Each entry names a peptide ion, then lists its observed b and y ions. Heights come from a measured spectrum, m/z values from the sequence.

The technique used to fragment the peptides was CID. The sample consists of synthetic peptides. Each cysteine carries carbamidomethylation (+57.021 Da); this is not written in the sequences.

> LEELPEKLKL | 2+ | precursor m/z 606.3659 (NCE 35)
243.134=38.99 = b2
260.197=11.00 = y2
315.713=2.00 = y5^2
364.239=7.00 = y6^2
372.177=46.00 = b3
373.281=9.00 = y3
420.781=4.00 = y7^2
476.771=18.01 = b8^2
485.261=48.00 = b4
501.376=11.00 = y4
540.819=89.01 = b9^2
549.824=43.99 = y9^2
582.313=4.00 = b5
630.419=2.00 = y5
711.356=6.00 = b6
727.471=100.00 = y6
839.451=8.00 = b7
840.555=21.00 = y7
952.535=33.01 = b8
969.598=28.00 = y8
1080.630=4.00 = b9
1098.641=3.00 = y9

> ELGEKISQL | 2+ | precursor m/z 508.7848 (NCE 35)
243.134=57.13 = b2
260.160=48.56 = y2
347.193=88.57 = y3
379.208=20.00 = b7^2
387.721=42.85 = y7^2
429.198=20.00 = b4
443.237=85.69 = b8^2
444.263=11.43 = y8^2
460.277=60.01 = y4
557.293=8.57 = b5
588.372=94.29 = y5
670.377=17.14 = b6
717.414=8.57 = y6
757.409=25.71 = b7
774.436=100.00 = y7
885.468=28.56 = b8
887.520=5.71 = y8

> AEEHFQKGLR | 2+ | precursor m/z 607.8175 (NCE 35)
345.224=3.64 = y3
443.256=20.00 = y7^2
467.188=3.64 = b4
473.319=5.45 = y4
507.778=100.00 = y8^2
572.299=5.45 = y9^2
601.378=5.45 = y5
614.257=1.82 = b5
742.315=3.64 = b6
748.446=14.55 = y6
870.410=1.82 = b7
885.505=3.64 = y7
1014.548=3.64 = y8
1040.516=5.45 = b9

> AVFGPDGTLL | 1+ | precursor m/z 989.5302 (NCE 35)
375.203=2.70 = b4
587.282=18.92 = b6
615.335=27.03 = y6
644.304=5.40 = b7
672.356=74.32 = y7
745.352=39.18 = b8
819.425=100.00 = y8
858.436=90.53 = b9
918.493=2.70 = y9

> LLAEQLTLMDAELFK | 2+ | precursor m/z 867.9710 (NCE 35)
294.181=12.00 = y2
298.213=2.00 = b3
407.265=20.00 = y3
427.255=7.00 = b4
534.276=1.00 = y9^2
536.308=12.00 = y4
555.314=18.01 = b5
590.818=2.00 = y10^2
607.345=18.99 = y5
654.847=2.00 = y11^2
668.398=24.00 = b6
719.368=4.00 = y12^2
722.372=50.98 = y6
754.887=12.00 = y13^2
769.445=25.00 = b7
811.429=7.00 = y14^2
853.412=87.01 = y7
882.529=18.99 = b8
966.496=54.00 = y8
1013.570=18.99 = b9
1067.544=100.00 = y9
1128.597=10.00 = b10
1180.628=38.99 = y10
1199.634=7.00 = b11
1308.687=22.00 = y11
1328.677=17.00 = b12
1437.729=11.00 = y12
1441.761=17.00 = b13
1508.766=17.00 = y13
1588.829=10.00 = b14